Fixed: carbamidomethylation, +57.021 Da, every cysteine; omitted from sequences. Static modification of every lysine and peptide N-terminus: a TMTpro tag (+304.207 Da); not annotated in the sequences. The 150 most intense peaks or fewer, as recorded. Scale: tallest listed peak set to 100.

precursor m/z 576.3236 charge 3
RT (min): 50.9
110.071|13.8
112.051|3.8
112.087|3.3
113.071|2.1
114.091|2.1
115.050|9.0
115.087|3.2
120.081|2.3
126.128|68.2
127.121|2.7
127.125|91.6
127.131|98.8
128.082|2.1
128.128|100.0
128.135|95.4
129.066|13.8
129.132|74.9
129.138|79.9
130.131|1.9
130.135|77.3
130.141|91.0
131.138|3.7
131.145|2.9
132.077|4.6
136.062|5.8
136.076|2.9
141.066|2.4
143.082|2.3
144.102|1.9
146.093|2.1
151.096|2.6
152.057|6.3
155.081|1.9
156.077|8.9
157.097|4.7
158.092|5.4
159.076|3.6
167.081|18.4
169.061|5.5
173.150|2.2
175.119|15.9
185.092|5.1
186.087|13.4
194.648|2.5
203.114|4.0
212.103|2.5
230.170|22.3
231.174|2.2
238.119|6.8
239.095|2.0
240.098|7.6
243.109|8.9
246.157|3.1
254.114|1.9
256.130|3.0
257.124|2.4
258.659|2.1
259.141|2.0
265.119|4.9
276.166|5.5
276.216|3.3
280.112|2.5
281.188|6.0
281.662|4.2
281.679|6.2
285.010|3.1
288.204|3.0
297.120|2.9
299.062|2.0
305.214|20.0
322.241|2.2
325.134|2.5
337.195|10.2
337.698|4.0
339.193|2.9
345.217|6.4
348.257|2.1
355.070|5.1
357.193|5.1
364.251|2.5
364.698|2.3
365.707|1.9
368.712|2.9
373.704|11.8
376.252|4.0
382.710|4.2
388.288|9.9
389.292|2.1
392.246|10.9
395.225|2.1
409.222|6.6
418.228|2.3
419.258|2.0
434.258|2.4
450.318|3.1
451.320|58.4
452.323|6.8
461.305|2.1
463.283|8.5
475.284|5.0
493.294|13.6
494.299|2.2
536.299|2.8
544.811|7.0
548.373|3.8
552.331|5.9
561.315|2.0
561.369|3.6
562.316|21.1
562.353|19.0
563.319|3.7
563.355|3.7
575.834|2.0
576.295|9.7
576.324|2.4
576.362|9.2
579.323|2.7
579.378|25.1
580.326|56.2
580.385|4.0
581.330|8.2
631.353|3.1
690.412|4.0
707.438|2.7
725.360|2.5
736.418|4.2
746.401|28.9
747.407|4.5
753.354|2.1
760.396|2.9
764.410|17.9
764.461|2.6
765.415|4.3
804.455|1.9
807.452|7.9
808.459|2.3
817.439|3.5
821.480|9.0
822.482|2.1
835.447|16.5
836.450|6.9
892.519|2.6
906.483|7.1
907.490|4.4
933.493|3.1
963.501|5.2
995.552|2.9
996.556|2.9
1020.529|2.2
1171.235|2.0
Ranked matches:
* STSPSAAGGQQK - 99%
PTMs: only the fixed ones
Theoretical neutral mass: 1725.9507 Da
Share of listed intensity explained: 79%
Cleavages seen: 10 of 11
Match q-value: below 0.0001
Species: Homo sapiens
Residues whose order the peaks leave open: P4-S5
Labelled peaks:
  451.320 y1
  579.378 y2
  707.438 y3
  764.461 y4
  821.480 y5
  892.519 y6
  392.246 b1
  493.294 b2
  580.326 b3
  764.410 b5
  835.447 b6
  906.483 b7
  963.501 b8
  1020.529 b9
  561.369 y2-18
  562.353 y2-17
  281.679 y2-17^2+
  690.412 y3-17
  804.455 y5-17
  475.284 b2-18
  562.316 b3-18
  746.401 b5-18
  817.439 b6-18
  364.251 a1
  552.331 a3
  736.418 a5
  807.452 a6
  576.324 precursor^3+
  115.050 internal GG
  115.087 internal AA-28
  129.066 internal AG
  141.066 internal SA-18
  143.082 internal AA
  157.097 internal SP-28
  158.092 internal GQ-28
  159.076 internal SA
  167.081 internal SP-18
  185.092 internal SP
  186.087 internal GQ
  238.119 internal PSA-18
  243.109 internal GGQ
  256.130 internal PSA
  257.124 internal QQ
  305.214 tag ion
  126.128 reporter ion
  127.121 reporter ion
  127.125 reporter ion
  127.131 reporter ion
  128.128 reporter ion
  128.135 reporter ion
  129.132 reporter ion
  129.138 reporter ion
  130.131 reporter ion
  130.135 reporter ion
  130.141 reporter ion
  131.138 reporter ion
  131.145 reporter ion
  452.323 y1 isotope
  494.299 b2 isotope
  563.319 b3-18 isotope
  563.355 y2-17 isotope
  580.385 y2 isotope
  581.330 b3 isotope
  747.407 b5-18 isotope
  765.415 b5 isotope
  808.459 a6 isotope
  822.482 y5 isotope
  836.450 b6 isotope
  907.490 b7 isotope

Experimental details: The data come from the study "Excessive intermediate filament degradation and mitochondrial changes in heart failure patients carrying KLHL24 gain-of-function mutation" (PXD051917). Taxon: Homo sapiens. The sample was digested using trypsin. Fragment spectra were generated by HCD and measured on Orbitrap Exploris 480.